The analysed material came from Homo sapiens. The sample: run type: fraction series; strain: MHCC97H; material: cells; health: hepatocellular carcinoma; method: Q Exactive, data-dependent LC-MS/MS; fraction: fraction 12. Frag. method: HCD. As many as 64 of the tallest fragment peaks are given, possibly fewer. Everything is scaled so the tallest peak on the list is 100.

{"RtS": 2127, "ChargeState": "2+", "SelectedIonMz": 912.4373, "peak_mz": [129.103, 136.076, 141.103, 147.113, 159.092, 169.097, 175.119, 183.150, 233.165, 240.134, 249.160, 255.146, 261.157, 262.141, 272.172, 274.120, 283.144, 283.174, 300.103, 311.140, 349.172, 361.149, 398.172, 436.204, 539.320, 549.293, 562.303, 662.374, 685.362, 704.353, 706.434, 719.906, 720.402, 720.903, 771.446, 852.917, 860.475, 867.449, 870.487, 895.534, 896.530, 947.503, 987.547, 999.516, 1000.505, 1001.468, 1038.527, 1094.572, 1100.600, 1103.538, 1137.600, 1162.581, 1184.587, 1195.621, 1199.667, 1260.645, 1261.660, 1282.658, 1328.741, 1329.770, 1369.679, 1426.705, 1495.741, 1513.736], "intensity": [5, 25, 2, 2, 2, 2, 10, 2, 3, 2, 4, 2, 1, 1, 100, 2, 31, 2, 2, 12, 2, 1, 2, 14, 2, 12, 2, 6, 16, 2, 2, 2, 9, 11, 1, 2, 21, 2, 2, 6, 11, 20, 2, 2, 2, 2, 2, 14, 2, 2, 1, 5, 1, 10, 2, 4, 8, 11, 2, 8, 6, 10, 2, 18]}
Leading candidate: YFSGSSTFSPTILSSDK (prob. 99%)
Molecular formula: C82H122N18O29
Monoisotopic mass: 1822.8625 Da
Share of listed intensity explained: 47%
Backbone bonds with an ion: 14 of 16
Fragment ions: y1 = 147.113 | y2 = 262.141 | y3 = 349.172 | y4 = 436.204 | y5 = 549.293 | y6 = 662.374 | y8 = 860.475 | y9 = 947.503 | y10 = 1094.572 | y11 = 1195.621 | y12 = 1282.658 | y13 = 1369.679 | y14 = 1426.705 | y15 = 1513.736 | b2 = 311.140 | b3 = 398.172 | y1-H2O = 129.103 | y15-H2O = 1495.741 | a2 = 283.144 | immonium Y = 136.076